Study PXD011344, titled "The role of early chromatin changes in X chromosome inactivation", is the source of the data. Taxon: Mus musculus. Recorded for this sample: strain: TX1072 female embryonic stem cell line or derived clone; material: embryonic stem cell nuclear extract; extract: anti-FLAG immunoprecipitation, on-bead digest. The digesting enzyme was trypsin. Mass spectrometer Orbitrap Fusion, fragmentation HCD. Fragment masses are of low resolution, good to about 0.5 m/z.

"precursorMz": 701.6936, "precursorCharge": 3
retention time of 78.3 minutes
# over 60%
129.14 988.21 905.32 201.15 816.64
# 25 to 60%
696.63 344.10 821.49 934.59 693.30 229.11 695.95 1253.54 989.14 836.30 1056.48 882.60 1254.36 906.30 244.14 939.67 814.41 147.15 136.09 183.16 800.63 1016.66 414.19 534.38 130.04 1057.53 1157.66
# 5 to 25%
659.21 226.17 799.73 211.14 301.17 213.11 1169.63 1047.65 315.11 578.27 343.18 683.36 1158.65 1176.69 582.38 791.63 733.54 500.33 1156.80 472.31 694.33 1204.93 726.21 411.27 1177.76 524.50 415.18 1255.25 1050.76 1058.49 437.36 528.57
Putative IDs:
  KPDMPNMLEILKDMNSVK: 99%
Modifications: none
Elemental formula: C90H155N23O28S3
Precursor mass error: +0.7 ppm
Bonds covered: 12 of 17
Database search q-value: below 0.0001
Precursor neutral mass: 2102.059 Da
Peak assignments:
mz,ion
147.15,y1
578.27,y5
693.30,y6
821.49,y7
411.27,y7++
934.59,y8
1047.65,y9
524.50,y9++
1176.69,y10
816.64,y14++
939.67,y16++
988.21,y17++
659.21,y17+++
226.17,b2
472.31,b4
683.36,b6
814.41,b7
1056.48,b9
1169.63,b10
129.14,y1-H2O
695.95,parent-H2O+++
694.33,y6 iso1
1057.53,b9 iso1
1177.76,y10 iso1